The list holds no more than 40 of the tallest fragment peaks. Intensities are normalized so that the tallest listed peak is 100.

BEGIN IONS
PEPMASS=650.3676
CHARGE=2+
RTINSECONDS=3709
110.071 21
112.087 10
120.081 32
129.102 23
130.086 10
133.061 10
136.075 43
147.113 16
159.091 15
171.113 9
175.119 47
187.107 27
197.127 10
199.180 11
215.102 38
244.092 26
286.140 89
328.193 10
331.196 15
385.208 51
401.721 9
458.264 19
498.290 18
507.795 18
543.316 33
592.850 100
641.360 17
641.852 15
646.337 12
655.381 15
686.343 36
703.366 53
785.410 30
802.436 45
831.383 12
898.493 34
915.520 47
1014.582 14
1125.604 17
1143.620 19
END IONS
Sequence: DVAVLVGSMPRR, probable
Theoretical neutral mass: 1298.7129 Da
Error: +6.0 ppm
Cleavages seen: 7 of 11
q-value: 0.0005
Protein: Malate dehydrogenase, cytoplasmic (Mdh1, P14152)
Protein's organism: Mus musculus
Neutral mass: 1298.721 Da
Peptide ends: one end was not made by the enzyme
Residues the ladder does not order: G7-R11
Peaks accounted for:
175.119 y1
703.366 y6
802.436 y7
401.721 y7++
915.520 y8
458.264 y8++
1014.582 y9
507.795 y9++
543.316 y10++
592.850 y11++
215.102 b2
286.140 b3
385.208 b4
498.290 b5
1125.604 b11
686.343 y6-NH3
785.410 y7-NH3
898.493 y8-NH3
187.107 a2
641.360 p-H2O++
641.852 p-NH3++
171.113 internal-VA
112.087 R-NH3 immonium

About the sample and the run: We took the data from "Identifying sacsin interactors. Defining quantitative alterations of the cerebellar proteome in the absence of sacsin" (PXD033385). The study covers Homo sapiens and Mus musculus. Conditions of this sample: strain: C57BL/6; material: cerebellum; genotype: wild type; extract: whole tissue lysate (8 M urea); method: Orbitrap Exploris 480. The digest was prepared with trypsin. Fragmentation by HCD.